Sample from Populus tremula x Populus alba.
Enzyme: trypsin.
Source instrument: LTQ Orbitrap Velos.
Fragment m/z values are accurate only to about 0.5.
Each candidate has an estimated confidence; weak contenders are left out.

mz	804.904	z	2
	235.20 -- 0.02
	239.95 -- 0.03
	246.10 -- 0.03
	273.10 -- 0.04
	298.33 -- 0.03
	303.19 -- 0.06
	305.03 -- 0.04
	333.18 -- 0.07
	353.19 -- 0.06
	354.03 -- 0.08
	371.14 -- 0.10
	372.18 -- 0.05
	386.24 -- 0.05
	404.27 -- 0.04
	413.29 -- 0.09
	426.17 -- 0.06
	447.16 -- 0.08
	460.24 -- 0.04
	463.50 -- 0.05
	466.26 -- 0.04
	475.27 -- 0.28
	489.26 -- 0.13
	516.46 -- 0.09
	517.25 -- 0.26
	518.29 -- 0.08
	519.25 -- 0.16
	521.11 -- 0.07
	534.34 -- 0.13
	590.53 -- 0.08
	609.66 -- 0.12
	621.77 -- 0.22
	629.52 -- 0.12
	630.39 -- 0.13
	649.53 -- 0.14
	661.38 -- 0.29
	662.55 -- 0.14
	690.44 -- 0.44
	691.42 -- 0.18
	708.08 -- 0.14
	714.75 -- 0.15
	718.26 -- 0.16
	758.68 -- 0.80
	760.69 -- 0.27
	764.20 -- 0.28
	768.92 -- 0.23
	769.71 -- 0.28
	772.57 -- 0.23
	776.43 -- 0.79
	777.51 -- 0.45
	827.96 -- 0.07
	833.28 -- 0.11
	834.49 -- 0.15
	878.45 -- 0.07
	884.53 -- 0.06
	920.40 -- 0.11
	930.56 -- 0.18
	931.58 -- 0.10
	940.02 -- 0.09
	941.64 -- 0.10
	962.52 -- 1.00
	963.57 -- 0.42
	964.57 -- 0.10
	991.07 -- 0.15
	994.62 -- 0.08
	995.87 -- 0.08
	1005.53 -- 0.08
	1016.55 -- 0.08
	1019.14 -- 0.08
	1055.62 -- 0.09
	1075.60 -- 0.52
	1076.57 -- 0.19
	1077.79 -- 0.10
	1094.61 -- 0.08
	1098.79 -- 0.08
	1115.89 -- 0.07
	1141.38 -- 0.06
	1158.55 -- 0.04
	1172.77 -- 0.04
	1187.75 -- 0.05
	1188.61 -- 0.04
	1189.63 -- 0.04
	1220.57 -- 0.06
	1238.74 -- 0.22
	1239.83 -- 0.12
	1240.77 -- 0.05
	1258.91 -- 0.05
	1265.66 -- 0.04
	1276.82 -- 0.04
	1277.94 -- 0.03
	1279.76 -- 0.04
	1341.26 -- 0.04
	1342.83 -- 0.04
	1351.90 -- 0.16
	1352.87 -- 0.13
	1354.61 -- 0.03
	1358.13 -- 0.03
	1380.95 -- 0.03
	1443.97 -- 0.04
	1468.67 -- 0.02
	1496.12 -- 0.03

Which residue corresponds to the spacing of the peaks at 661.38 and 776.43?
gap=115.05; residue=aspartate (D); residue mass=115.03

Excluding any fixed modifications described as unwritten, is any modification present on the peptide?
None to report.

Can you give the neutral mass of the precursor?
M = (m/z − 1.00728) × 2 = 1607.793 Da.

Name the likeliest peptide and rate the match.
QELYLWDSVAASAR
Confidence: 0.99
Alternatives: none close

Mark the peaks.
m/z 246.10: y2
m/z 333.18: y3
m/z 404.27: y4
m/z 475.27: y5
m/z 661.38: y7
m/z 776.43: y8
m/z 962.52: y9
m/z 1075.60: y10
m/z 1238.74: y11
m/z 371.14: b3
m/z 534.34: b4
m/z 386.24: y4-H2O
m/z 1220.57: y11-H2O
m/z 353.19: b3-H2O
m/z 517.25: b4-NH3
m/z 630.39: b5-NH3
m/z 930.56: b7-H2O
m/z 1187.75: b10-H2O
m/z 518.29: b4-NH3 isotope
m/z 662.55: y7 isotope
m/z 777.51: y8 isotope
m/z 931.58: b7-H2O isotope
m/z 963.57: y9 isotope
m/z 1076.57: y10 isotope
m/z 1239.83: y11 isotope

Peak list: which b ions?
b3 and b4.